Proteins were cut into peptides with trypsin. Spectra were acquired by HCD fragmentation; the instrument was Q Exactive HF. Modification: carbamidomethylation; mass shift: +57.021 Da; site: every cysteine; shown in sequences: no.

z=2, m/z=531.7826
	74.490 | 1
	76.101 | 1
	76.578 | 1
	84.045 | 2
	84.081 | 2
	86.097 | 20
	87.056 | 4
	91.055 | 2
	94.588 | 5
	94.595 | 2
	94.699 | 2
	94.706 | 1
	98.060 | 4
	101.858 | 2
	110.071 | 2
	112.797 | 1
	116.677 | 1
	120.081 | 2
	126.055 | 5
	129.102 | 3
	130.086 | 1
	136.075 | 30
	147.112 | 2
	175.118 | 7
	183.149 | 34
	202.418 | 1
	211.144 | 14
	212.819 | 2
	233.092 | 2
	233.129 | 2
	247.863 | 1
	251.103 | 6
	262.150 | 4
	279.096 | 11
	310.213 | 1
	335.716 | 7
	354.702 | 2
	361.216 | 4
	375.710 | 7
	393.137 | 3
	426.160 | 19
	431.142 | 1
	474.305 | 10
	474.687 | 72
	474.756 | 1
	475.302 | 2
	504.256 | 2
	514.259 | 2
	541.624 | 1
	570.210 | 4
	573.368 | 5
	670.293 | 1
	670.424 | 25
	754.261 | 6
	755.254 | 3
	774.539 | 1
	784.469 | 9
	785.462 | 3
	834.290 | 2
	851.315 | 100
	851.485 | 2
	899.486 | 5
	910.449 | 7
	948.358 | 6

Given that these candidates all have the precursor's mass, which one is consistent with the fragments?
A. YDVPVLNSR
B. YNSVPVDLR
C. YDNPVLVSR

Choice C (YDNPVLVSR).

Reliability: 99%
Peak labels: 175.118 y1, 262.150 y2, 361.216 y3, 474.305 y4, 573.368 y5, 670.424 y6, 335.716 y6^2+, 784.469 y7, 899.486 y8, 279.096 b2, 393.137 b3, 251.103 a2, 310.213 PVL internal, 86.097 L/I immonium, 87.056 N immonium, 136.075 Y immonium